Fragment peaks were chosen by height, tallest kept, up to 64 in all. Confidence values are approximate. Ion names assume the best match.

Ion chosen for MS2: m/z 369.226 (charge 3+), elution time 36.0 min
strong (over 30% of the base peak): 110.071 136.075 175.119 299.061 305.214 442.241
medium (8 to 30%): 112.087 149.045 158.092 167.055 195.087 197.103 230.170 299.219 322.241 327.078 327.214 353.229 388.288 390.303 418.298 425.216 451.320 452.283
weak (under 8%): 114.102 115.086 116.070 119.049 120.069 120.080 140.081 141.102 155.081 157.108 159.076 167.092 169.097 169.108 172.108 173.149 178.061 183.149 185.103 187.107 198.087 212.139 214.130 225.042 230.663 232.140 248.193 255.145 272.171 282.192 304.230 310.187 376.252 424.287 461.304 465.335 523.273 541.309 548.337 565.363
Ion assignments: 451.320: y1 +K[TMTpro], 565.363: y2 +N, 214.130: b2 +RG, 327.214: b3 +L, 442.241: b4 +D, 541.309: b5 +V, 548.337: y2-NH3, 197.103: b2-NH3, 310.187: b3-NH3, 425.216: b4-NH3, 299.219: a3, 112.087: imm. R-NH3, 305.214: tag ion
Matches: {"RGLDVNK[TMTpro]": 0.98}
Formula: C41[13C]7H85N13[15N]2O14
Bonds covered: 5 of 6
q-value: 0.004
Protein's organism: Mus musculus
Measured neutral mass: 1104.656 Da
Order not fixed by the main ion series: R1-G2

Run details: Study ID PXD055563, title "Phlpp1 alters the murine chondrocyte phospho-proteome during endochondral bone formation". Sample organism: Mus musculus. Conditions of this sample: material: chondrocytes; extract: total protein (unenriched); fraction: 07. Peptides were produced with trypsin as the protease. These spectra were measured on Orbitrap Fusion Lumos.